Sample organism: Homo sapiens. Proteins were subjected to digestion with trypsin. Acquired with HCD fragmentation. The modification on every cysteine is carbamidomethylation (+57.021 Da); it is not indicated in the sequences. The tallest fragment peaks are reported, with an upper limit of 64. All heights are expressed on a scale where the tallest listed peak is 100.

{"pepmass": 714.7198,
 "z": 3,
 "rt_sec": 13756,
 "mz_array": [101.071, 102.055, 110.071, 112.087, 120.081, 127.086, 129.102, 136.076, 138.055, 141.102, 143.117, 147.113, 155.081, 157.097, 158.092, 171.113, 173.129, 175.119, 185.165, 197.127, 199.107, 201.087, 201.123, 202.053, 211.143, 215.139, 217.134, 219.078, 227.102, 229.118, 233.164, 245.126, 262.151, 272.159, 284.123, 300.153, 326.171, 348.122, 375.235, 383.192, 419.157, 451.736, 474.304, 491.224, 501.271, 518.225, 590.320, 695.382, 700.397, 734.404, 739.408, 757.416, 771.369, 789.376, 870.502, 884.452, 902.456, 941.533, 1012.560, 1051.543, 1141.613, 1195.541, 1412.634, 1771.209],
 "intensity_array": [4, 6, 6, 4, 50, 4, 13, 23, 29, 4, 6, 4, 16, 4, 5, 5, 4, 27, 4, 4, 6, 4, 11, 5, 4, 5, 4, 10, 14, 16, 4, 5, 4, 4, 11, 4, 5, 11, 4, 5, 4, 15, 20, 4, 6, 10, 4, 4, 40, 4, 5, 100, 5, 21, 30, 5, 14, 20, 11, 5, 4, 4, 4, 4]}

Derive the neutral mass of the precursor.
Using (m/z − 1.00728) × 3, the mass is 2141.138 Da.

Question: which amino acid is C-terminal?
Arginine, R.

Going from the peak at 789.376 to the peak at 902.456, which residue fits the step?
The two peaks differ by 113.080; this matches leucine or isoleucine (L/I), residue mass 113.084.

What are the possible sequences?
AM[Oxidation]EAVLTGLVEAALGPEVLSR (confident)

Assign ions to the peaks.
m/z 102.055: E immonium
m/z 112.087: R-NH3 immonium
m/z 143.117: int(AV-CO)
m/z 155.081: b2-CH4SO
m/z 158.092: y1-NH3
m/z 171.113: int(AV)
m/z 173.129: int(LS-CO)
m/z 175.119: y1
m/z 197.127: int(LT-H2O)
m/z 199.107: int(PE-CO)
m/z 201.087: int(EA)
m/z 201.123: int(LS)
m/z 215.139: int(LT)
m/z 219.078: b2
m/z 227.102: int(PE)
m/z 229.118: int(VE)
m/z 245.126: y2-NH3
m/z 262.151: y2
m/z 272.159: int(LTG)
m/z 284.123: b3-CH4SO
m/z 300.153: int(EAV)
m/z 326.171: int(PEV)
m/z 348.122: b3
m/z 375.235: y3
m/z 383.192: int(GPEV)
m/z 419.157: b4
m/z 474.304: y4
m/z 518.225: b5
m/z 700.397: y6
m/z 739.408: y7-H2O
m/z 757.416: y7
m/z 771.369: b8-H2O
m/z 789.376: b8
m/z 870.502: y8
m/z 884.452: b9-H2O
m/z 902.456: b9
m/z 941.533: y9
m/z 1012.560: y10
m/z 1141.613: y11

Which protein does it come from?
Telomere length regulation protein TEL2 homolog (TELO2, Q9Y4R8), residues 263 to 283.

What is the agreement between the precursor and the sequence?
Calculation gives m/z 714.7207, hence an error of -1.2 ppm.

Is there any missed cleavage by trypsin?
Count: 0.

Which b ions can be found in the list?
b2, b3, b4, b5, b8 and b9.